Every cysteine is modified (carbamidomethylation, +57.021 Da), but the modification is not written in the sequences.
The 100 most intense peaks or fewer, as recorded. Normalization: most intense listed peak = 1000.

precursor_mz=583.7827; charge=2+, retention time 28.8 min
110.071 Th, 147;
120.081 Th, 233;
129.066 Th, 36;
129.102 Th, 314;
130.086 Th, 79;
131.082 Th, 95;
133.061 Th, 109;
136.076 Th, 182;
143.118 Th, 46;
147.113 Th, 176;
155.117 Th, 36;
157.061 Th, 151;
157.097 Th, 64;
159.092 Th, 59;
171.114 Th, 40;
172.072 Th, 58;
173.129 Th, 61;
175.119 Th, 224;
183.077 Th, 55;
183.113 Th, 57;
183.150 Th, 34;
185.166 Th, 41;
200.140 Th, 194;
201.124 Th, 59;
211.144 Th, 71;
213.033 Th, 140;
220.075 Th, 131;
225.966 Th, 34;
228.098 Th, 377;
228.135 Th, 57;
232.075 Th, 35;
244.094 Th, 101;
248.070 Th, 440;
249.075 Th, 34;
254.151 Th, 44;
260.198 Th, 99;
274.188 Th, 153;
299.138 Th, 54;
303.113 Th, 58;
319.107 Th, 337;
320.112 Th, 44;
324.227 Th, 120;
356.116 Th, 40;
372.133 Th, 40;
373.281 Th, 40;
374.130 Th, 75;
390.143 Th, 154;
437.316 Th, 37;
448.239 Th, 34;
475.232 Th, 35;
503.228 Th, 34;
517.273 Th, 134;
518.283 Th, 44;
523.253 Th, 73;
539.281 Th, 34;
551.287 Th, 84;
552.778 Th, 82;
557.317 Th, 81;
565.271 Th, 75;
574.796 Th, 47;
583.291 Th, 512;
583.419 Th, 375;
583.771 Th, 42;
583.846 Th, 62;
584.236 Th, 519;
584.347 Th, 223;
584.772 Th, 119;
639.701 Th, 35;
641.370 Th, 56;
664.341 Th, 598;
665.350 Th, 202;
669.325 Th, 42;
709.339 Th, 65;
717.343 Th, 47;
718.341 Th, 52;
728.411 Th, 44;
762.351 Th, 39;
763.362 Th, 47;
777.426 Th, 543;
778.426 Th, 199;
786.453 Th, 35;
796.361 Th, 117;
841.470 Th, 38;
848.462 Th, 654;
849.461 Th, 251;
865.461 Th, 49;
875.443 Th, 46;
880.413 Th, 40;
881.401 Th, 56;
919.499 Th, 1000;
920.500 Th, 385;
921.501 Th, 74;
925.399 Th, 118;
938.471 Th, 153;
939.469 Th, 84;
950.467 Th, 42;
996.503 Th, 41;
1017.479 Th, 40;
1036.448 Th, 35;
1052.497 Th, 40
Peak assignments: y1 +R (175.12), y2 +V (274.19), y4 +NE (517.27), y5 +F (664.34), y6 +L (777.43), y7 +A (848.46), y8 +A (919.50), b2 +SC (248.07), b3 +A (319.11), b4 +A (390.14), b5 +L (503.23), b4-H2O (372.13), a2 (220.08), a5 (475.23), internal CA (232.08), internal NE (244.09), internal CAA (303.11), imm. F (120.08), b2 13C (249.08), b3 13C (320.11), y5 13C (665.35), y6 13C (778.43), y7 13C (849.46), y8 13C (920.50), y8 13C2 (921.50)
Peptide candidates:
* SCAALFNEVR, probability 99%
Modifications: only the fixed ones
Theoretical neutral mass: 1165.5550 Da
Precursor error: -3.6 ppm
Matched intensity: 46%
Bonds covered: 7 of 9
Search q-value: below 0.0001
Residues the ladder does not order: S1-C2, N7-E8

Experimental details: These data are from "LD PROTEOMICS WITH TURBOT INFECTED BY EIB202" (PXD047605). Source organism: Scophthalmus maximus. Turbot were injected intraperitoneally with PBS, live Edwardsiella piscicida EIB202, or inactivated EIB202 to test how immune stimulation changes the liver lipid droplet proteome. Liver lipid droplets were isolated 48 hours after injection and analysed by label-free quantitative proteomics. Sample details: material: liver lipid droplets; time: 48 hours post-injection; treatment: PBS injection (control). Protein cleavage by trypsin. Measured on Q Exactive HF (HCD).